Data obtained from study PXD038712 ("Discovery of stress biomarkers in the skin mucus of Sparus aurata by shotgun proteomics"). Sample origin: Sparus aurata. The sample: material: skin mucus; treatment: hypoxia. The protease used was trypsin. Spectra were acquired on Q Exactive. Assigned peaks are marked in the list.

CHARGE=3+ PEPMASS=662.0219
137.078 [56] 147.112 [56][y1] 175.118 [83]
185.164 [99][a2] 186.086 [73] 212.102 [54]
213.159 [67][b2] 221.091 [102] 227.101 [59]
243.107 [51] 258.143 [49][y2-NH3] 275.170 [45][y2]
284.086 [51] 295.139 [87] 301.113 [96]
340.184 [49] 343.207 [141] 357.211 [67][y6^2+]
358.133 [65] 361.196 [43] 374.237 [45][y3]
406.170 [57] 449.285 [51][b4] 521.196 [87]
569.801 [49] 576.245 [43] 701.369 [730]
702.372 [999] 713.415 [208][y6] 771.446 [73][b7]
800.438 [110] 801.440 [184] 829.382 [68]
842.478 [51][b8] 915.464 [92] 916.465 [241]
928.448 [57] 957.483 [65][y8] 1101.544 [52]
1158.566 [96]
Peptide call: VLVHPPQAGQDEPELVQK (0.99)
Chemical formula: C88H142N24O28 | Precursor error: +0.7 ppm | Explained intensity: 18% | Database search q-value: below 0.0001 | Protein: ATP-dependent Clp protease proteolytic subunit (CLPP, A0A671TYB9) | Residues: 216-233 | Order not shown by the fragments: V1-L2, V3-H4, P5-Q7, G9-Q10, D11-E12, P13-L15
Another precursor seems to contribute: YGGQDVPNFPAR, charge 2, m/z 660.82; its peaks: 175.118 -> y1; 221.091 -> b2; 343.207 -> y3; 406.170 -> b4; 521.196 -> b5; 701.369 -> y6; 800.438 -> y7; 915.464 -> y8